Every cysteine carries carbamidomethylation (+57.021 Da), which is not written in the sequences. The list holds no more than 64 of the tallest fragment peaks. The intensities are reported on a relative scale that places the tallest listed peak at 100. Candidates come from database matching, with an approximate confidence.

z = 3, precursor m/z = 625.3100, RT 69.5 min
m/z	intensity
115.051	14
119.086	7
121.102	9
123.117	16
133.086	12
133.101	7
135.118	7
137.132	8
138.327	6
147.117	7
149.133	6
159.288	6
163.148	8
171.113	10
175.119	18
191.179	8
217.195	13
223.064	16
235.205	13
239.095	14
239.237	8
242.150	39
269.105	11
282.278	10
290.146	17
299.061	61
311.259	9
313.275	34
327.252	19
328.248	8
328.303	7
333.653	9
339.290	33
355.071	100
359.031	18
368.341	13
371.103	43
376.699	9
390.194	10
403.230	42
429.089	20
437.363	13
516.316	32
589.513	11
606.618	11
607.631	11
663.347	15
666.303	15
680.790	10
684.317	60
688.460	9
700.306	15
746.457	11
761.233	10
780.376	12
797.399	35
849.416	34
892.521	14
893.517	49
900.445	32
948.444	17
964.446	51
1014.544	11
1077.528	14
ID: MHLSNTLLDGEM[Oxidation]IIDR
Chance of being right: 99%
Runners-up: n/a
Chemical formula: C78H132N22O27S2
Theoretical neutral mass: 1872.9074 Da
Precursor mass error: +0.4 ppm
Share of listed intensity explained: 33%
Order not fixed by the main ion series: M1-H2, L3-T6, G10-E11
Marked peaks:
684.317,b6
964.446,y8
403.230,y3
797.399,b7
849.416,y7
516.316,y4
900.445,y8-CH4SO
175.119,y1
290.146,y2
663.347,y5
666.303,b6-H2O
1077.528,y9
780.376,b7-NH3
269.105,b2
390.194,b7-H2O 2+
333.653,b6-H2O 2+

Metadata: This sample is of Homo sapiens origin. For digestion, trypsin was used. Fragmented by HCD.